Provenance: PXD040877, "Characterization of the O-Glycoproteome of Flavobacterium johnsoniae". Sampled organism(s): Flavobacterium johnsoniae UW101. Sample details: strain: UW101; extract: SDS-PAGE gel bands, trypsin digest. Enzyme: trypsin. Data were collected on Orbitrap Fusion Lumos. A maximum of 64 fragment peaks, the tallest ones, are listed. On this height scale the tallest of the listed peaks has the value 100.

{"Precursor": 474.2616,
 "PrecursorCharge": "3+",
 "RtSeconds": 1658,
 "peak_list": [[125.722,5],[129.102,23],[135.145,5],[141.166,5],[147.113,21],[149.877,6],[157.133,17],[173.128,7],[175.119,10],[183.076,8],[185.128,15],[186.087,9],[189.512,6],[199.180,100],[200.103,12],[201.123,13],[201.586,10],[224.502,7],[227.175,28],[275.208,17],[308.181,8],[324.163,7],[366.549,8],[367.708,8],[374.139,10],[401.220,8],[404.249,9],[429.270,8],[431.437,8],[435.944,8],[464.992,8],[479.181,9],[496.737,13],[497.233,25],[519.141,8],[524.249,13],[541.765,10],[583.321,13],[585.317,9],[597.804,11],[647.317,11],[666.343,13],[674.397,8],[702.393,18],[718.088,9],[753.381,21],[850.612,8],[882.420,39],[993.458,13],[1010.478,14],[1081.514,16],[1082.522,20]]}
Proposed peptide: LILAQESFDEKK, confident, 99%
PTMs: none
Formula: C64H105N15O21
Monoisotopic mass: 1419.7609 Da
Mass error: +1.4 ppm
Source protein: Sulfite reductase (Ferredoxin) (Fjoh_1504, A5FJT6)
Position in protein: 590-601
Species: Flavobacterium johnsoniae
Neutral mass: 1419.763 Da
Order not shown by the fragments: F8-D9
Fragment matches: y1-H2O 129.102 | y1 147.113 | LA-CO internal 157.133 | LA internal 185.128 | a2 199.180 | AQ internal 200.103 | b2 227.175 | y2 275.208 | y3 404.249 | y8-H2O 2+ 496.737 | y8-NH3 2+ 497.233 | y10 2+ 597.804 | y5 666.343 | y6 753.381 | y7 882.420 | y8-NH3 993.458 | y8 1010.478 | y9 1081.514 | y9 isotope 1082.522